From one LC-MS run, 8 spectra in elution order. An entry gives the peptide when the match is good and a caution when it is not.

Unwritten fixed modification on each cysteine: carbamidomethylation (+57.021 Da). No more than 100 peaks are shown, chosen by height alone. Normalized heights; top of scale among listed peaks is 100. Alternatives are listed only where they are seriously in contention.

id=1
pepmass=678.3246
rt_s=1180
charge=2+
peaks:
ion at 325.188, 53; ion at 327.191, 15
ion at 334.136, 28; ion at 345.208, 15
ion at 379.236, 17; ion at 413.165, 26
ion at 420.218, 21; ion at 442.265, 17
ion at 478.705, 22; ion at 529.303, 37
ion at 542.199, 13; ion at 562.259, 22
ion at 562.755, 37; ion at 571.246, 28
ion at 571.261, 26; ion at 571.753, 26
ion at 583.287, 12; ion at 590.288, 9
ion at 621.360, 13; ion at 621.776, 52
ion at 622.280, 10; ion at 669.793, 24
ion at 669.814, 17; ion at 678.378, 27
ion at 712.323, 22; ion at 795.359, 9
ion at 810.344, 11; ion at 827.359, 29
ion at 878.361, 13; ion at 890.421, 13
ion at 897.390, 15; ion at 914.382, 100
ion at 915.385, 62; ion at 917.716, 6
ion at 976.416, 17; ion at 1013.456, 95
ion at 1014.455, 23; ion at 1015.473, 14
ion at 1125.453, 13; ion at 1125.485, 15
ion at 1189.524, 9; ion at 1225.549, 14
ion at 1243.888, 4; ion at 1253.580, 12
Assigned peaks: 420.218 is y4 | 583.287 is y5 | 712.323 is y6 | 827.359 is y7 | 914.382 is y8 | 1013.456 is y9 | 571.261 is y10++ | 621.776 is y11++ | 442.265 is b4 | 529.303 is b5 | 562.259 is y10-H2O++ | 562.755 is y10-NH3++ | 1225.549 is y11-NH3 | 325.188 is b3-H2O | 669.814 is p-NH3++ | 622.280 is y11++ isotope | 915.385 is y8 isotope | 1014.455 is y9 isotope
Proposed sequence: ITQVSDEYSTGR (99%)
Backbone bonds with an ion: 8 of 11

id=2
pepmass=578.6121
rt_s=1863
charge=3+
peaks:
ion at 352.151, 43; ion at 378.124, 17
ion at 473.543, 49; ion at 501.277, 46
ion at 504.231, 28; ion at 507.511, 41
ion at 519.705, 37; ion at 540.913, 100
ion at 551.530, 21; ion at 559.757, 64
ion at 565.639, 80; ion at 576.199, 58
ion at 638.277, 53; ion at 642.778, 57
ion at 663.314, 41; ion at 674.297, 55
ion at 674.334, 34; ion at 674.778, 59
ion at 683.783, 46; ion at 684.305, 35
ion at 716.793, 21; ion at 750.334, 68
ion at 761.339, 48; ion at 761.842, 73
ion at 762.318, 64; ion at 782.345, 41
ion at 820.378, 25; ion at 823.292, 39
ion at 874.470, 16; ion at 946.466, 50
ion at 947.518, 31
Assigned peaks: 663.314 is y5 | 750.334 is y6 | 946.466 is y8 | 559.757 is y10++ | 761.339 is y14++ | 674.297 is y12-H2O++ | 674.778 is y12-NH3++ | 761.842 is y14++ isotope
Proposed sequence: IVGVCSGDPVSHESYK (90%)
Backbone bonds with an ion: 5 of 15

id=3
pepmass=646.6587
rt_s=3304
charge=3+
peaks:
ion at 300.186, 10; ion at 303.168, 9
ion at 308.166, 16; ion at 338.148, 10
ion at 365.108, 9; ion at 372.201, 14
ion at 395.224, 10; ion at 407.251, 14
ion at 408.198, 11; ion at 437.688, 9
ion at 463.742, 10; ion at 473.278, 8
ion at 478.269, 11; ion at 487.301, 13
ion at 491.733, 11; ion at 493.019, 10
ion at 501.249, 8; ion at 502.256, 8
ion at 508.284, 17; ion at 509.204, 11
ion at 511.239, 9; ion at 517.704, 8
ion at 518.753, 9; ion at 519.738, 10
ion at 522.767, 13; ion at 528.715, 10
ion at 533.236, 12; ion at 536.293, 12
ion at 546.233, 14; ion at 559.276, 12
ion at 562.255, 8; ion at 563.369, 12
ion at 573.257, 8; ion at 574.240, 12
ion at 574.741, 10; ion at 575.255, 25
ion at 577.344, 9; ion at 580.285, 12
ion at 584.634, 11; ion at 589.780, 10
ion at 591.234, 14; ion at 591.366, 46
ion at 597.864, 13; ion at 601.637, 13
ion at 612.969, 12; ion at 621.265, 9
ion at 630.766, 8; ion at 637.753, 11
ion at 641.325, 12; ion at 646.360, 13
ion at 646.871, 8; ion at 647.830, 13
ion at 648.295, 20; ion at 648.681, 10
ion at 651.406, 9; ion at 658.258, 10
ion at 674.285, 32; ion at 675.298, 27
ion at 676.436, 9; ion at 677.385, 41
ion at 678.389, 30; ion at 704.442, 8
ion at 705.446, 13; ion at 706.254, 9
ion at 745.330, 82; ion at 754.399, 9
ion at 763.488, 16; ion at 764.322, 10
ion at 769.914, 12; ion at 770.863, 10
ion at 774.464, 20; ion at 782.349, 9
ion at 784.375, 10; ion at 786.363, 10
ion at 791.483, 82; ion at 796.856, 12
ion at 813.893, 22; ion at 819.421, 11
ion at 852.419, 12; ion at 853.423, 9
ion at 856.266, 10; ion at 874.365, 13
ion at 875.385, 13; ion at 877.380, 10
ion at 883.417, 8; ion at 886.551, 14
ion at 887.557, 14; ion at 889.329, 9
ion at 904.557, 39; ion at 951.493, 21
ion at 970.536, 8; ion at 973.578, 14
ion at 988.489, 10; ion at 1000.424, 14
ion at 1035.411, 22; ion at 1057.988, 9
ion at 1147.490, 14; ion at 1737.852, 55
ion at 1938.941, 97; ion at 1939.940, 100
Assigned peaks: 559.276 is y5 | 674.285 is y6 | 745.330 is y7 | 874.365 is y8 | 437.688 is y8++ | 517.704 is y9++ | 1147.490 is y10 | 574.240 is y10++ | 1737.852 is y16 | 612.969 is y17+++ | 508.284 is b5 | 791.483 is b8 | 904.557 is b9 | 784.375 is b15++ | 886.551 is b9-H2O | 574.741 is y10++ isotope | 887.557 is b9-H2O isotope
Proposed sequence: TVIGHLGIICEADGMHSK (99%)
Backbone bonds with an ion: 10 of 17

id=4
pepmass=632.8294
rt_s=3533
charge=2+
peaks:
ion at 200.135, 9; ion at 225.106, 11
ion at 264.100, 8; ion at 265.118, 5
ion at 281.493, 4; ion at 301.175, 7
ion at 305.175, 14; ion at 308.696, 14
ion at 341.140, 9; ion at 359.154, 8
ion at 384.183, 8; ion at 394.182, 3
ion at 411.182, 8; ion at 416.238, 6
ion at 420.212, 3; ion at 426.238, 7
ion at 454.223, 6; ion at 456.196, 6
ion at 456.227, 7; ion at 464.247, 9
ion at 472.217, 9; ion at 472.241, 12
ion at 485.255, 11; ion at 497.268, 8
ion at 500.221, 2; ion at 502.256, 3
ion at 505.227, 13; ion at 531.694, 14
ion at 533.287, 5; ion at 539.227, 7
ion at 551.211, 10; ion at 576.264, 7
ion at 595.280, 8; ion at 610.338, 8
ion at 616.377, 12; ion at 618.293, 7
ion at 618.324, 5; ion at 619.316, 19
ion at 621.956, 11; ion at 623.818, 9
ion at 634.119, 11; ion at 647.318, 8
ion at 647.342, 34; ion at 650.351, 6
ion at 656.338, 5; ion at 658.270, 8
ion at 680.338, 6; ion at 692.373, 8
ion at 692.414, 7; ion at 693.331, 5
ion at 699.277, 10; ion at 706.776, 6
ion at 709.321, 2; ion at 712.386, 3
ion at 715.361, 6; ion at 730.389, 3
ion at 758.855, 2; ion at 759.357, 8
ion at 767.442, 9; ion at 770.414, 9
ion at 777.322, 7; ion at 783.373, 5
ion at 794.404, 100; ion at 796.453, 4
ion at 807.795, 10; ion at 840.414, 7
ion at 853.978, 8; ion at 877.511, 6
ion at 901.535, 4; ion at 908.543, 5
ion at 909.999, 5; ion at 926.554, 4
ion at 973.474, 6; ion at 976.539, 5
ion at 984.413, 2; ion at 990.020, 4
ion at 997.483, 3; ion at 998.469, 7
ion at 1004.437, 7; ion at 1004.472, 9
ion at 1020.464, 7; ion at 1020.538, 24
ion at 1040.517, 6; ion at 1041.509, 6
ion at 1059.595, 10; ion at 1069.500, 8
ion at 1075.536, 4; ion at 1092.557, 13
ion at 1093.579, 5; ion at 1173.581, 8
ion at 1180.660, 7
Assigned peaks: 420.212 is y4 | 533.287 is y5 | 647.342 is y6 | 794.404 is y7 | 1092.557 is y10 | 618.324 is b6 | 502.256 is y9-H2O++ | 1075.536 is y10-NH3 | 341.140 is b4-NH3 | 454.223 is b5-NH3 | 623.818 is p-H2O++
Proposed sequence: ATANLFNLDASK (90%)
Backbone bonds with an ion: 5 of 11

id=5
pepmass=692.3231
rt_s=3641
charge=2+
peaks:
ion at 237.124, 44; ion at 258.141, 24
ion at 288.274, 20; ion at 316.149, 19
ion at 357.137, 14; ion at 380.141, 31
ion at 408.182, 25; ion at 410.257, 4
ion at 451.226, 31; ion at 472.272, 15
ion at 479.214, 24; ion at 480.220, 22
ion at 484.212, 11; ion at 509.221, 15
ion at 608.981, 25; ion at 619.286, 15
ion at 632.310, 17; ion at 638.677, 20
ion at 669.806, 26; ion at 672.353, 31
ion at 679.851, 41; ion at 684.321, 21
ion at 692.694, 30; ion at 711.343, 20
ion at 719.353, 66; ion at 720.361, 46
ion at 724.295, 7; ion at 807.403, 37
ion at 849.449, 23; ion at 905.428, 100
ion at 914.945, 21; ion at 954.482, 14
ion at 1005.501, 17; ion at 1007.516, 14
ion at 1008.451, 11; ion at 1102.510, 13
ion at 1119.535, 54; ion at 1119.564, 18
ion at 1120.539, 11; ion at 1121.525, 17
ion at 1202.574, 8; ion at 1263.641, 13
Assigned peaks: 719.353 is y6 | 905.428 is y7 | 1119.535 is y9 | 380.141 is b3 | 479.214 is b4 | 258.141 is y2-H2O | 472.272 is y4-H2O | 1102.510 is y9-NH3 | 1202.574 is y10-H2O | 237.124 is a2 | 316.149 is internal-TDV | 720.361 is y6 isotope | 1120.539 is y9 isotope
Proposed sequence: YTDVWNDLTEK (90%)
Backbone bonds with an ion: 4 of 10

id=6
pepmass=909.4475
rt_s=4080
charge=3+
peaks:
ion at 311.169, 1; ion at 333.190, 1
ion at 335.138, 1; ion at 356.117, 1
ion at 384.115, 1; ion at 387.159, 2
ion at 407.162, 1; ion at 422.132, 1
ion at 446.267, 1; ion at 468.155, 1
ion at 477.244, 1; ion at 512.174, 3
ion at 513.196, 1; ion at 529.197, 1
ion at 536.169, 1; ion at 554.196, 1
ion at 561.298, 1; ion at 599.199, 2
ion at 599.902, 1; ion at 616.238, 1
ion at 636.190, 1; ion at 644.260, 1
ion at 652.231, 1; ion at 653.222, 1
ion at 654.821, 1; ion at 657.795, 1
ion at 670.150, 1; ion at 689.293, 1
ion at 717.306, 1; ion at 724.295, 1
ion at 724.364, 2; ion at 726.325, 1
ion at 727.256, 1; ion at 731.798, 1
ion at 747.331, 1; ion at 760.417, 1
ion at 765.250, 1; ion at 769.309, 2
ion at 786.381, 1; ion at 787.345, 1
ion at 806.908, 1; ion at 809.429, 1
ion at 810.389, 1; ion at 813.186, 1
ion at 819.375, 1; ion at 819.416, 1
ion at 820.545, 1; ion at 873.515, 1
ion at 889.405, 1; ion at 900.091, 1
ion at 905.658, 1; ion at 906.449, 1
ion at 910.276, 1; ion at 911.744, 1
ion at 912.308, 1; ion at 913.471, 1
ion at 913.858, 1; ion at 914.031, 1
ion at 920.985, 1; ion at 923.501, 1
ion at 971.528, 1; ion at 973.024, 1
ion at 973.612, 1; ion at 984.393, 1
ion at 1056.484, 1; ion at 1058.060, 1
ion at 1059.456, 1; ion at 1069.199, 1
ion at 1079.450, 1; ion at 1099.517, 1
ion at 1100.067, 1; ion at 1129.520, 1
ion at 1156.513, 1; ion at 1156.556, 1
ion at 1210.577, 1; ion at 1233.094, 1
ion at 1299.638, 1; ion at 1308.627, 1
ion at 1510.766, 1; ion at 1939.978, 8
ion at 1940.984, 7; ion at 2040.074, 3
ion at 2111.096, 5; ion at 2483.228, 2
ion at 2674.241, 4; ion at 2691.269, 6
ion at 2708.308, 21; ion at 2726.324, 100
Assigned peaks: 760.417 is y7 | 873.515 is y8 | 806.908 is y15++ | 2040.074 is y20 | 2111.096 is y21 | 2483.228 is y25 | 1299.638 is y26++ | 529.197 is b5 | 616.238 is b6 | 819.375 is b17++ | 1233.094 is y25-H2O++ | 512.174 is b5-NH3 | 599.199 is b6-NH3 | 769.309 is b8-NH3 | 984.393 is b11-NH3 | 810.389 is b17-H2O++ | 2726.324 is p
Proposed sequence: QDGNNSAVTGGIGSEHLTDIANTIDVK (60%) or something unlisted (40%)

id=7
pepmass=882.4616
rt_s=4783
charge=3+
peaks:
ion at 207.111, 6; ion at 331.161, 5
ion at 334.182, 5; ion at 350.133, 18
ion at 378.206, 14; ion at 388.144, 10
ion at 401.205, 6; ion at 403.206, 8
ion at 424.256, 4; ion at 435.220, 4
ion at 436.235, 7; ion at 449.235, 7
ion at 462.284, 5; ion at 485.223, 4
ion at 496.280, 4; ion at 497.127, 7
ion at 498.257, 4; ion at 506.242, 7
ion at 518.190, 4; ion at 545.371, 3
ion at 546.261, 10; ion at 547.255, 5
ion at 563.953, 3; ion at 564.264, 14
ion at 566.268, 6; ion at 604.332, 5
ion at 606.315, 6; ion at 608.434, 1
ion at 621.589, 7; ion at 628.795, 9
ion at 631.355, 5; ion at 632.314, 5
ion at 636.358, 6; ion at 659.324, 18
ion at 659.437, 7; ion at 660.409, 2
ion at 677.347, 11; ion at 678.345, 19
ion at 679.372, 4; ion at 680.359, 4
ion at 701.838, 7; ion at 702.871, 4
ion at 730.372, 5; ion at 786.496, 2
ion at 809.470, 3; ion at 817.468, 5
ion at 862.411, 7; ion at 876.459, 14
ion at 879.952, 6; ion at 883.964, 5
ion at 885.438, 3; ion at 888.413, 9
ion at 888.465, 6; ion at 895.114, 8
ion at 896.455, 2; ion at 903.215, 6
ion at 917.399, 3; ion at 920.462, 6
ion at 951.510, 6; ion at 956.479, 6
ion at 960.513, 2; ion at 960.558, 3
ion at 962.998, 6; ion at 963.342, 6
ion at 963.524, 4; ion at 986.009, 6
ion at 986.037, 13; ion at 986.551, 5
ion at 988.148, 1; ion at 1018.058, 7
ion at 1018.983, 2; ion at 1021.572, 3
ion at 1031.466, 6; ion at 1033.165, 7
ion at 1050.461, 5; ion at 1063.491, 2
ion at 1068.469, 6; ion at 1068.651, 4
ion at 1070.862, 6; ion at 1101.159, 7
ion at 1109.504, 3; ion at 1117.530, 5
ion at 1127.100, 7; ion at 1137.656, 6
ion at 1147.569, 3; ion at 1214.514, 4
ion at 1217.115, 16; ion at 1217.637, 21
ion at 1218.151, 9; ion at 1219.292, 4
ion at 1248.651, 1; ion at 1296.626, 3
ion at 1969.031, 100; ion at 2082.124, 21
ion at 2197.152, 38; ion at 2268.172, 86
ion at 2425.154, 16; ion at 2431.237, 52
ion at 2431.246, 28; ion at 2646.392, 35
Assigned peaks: 545.371 is y5 | 1021.572 is y9 | 636.358 is y11++ | 879.952 is y16++ | 1969.031 is y18 | 2082.124 is y19 | 2197.152 is y20 | 2268.172 is y21 | 2431.237 is y22 | 378.206 is b3 | 449.235 is b4 | 564.264 is b5 | 677.347 is b6 | 546.261 is b5-H2O | 876.459 is p-H2O+++ | 401.205 is internal-LTEG | 498.257 is internal-PLTEG
Proposed sequence: TLYADLPLTEGEAHIVDFDLATLK (90%)
Backbone bonds with an ion: 9 of 23

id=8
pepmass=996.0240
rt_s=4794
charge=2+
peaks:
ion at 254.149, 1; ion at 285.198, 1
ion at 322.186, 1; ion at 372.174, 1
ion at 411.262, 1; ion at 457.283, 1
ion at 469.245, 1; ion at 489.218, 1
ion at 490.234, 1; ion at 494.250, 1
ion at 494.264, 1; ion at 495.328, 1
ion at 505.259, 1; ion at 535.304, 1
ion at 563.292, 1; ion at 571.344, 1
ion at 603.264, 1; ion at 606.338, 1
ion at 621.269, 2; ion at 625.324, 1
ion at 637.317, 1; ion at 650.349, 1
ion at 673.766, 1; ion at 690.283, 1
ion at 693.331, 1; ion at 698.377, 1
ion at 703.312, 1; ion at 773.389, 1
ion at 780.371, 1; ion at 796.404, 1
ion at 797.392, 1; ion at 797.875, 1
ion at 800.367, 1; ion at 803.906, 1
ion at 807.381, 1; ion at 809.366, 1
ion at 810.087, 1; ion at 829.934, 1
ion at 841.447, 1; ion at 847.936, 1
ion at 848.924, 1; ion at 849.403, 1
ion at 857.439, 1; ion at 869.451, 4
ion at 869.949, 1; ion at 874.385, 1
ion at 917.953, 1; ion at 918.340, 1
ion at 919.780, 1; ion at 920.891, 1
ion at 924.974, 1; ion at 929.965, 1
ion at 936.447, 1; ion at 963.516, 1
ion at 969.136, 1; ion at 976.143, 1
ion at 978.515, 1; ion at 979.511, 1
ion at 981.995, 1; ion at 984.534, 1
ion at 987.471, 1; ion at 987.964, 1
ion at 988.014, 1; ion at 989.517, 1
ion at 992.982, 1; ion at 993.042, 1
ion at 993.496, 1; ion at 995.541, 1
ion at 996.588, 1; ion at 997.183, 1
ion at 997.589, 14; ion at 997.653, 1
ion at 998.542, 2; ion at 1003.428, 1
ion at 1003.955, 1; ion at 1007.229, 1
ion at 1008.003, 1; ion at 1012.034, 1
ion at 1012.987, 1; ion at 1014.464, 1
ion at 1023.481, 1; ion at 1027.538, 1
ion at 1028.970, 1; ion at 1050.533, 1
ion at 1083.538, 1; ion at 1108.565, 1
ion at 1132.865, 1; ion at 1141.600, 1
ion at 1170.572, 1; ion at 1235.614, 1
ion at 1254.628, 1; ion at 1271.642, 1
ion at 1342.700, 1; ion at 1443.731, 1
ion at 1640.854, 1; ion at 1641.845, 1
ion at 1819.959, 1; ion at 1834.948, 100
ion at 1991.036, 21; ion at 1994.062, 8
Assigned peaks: 1640.854 is y14 | 869.451 is y15++ | 1834.948 is y16 | 254.149 is b3 | 650.349 is b7 | 1141.600 is b12 | 1991.036 is p | 494.264 is internal-PPPTT | 869.949 is y15++ isotope | 1641.845 is y14 isotope
Proposed sequence: GVPPPTTSLFGSQFLTWR (60%) or something unlisted (40%)

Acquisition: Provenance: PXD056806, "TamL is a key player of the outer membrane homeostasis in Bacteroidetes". The biological material was derived from Flavobacterium johnsoniae. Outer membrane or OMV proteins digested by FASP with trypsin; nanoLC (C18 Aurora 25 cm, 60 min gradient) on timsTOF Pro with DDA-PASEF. The sample: medium: CYE medium. The digest was prepared with trypsin. Instrument = timsTOF Pro.